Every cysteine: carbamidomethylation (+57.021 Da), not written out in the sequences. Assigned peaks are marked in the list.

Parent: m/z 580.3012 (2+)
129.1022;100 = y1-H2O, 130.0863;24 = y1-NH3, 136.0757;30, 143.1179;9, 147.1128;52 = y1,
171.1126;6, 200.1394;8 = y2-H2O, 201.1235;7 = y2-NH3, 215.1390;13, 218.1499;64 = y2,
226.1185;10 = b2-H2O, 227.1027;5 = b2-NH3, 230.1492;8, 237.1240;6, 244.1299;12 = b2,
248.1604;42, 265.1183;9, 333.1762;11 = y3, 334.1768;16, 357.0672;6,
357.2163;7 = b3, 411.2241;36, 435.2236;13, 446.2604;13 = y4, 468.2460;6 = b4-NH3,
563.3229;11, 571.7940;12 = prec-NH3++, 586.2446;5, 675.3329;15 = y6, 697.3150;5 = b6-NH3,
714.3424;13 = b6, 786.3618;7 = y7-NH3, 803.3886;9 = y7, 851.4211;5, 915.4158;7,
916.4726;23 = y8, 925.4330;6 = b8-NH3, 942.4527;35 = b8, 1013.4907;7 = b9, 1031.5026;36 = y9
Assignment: KDLQNDLDAK
Estimated confidence: 0.99
Alternative assignments: n/a
Bonds covered: 8 of 9
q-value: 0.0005
Species: Dicentrarchus labrax
Cleavage: one end was not made by the enzyme
Order not shown by the fragments: N5-D6

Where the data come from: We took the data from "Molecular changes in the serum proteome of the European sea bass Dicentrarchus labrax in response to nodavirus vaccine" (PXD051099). The origin of the sample is Dicentrarchus labrax. Sample details: material: blood serum. Enzyme used for proteolysis: trypsin. Source instrument: Orbitrap Exploris 480.